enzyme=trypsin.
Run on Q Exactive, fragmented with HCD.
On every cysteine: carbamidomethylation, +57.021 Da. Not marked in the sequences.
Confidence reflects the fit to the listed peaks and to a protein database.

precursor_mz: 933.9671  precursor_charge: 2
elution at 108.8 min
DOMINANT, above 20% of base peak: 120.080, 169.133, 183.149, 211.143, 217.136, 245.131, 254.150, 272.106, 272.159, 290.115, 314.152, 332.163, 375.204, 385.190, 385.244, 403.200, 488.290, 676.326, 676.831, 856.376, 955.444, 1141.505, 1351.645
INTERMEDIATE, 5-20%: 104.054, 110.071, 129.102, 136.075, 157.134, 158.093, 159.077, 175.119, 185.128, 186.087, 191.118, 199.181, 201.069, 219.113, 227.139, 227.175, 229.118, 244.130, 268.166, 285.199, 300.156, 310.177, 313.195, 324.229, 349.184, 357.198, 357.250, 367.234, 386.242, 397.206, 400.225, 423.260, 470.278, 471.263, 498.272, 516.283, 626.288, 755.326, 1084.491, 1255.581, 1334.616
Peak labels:
mz,ion
175.119,y1 +R
349.184,y3 +SS
626.288,y5 +NY
755.326,y6 +E
856.376,y7 +T
955.444,y8 +V
1084.491,y9 +E
1141.505,y10 +G
1351.645,y12 +PI
676.326,y12 2+
245.131,b2 +LM
332.163,b3 +S
403.200,b4 +A
516.283,b5 +L
158.093,y1-NH3
1334.616,y12-NH3
314.152,b3-H2O
385.190,b4-H2O
498.272,b5-H2O
217.136,a2
375.204,a4
488.290,a5
157.134,int. AL-CO
159.077,int. SA
183.149,int. LP-CO
185.128,int. AL
211.143,int. LP
229.118,int. EV
254.150,int. SAL-H2O
268.166,int. PIG
272.106,int. MSA-H2O
272.159,int. SAL
290.115,int. MSA
300.156,int. IGE
324.229,int. LPI
397.206,int. PIGE
104.054,M immonium
136.075,Y immonium
676.831,y12 2+ M+1
First choice: LMSALPIGEVTENYSSR (0.99)
PTMs: none; Chemical formula: C80H131N21O28S; Observed mass: 1865.920 Da